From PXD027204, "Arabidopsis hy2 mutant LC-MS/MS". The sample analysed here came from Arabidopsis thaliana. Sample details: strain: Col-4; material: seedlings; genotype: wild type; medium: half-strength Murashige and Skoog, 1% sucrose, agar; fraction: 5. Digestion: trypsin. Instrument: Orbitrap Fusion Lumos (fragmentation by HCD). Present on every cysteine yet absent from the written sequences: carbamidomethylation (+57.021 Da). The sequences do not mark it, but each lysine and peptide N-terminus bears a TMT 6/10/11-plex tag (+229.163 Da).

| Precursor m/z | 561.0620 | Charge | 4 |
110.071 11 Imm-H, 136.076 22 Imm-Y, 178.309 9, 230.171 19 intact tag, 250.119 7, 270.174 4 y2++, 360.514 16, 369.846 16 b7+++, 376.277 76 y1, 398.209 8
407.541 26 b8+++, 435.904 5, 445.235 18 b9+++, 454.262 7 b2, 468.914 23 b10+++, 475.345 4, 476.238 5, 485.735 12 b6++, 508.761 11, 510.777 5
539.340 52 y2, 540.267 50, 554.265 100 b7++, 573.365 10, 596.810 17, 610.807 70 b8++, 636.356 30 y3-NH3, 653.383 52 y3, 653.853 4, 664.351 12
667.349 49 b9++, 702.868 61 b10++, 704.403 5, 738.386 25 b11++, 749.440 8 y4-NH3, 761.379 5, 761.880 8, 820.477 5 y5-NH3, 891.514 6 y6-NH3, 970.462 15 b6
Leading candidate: SHLENCHLLAAINYK 99%
Molecular formula: C94[13C]8H163N25[15N]2O27S | Calculated mass: 2240.2142 Da | Error: +2.1 ppm | Share of listed intensity explained: 79% | Bond coverage: 10 of 14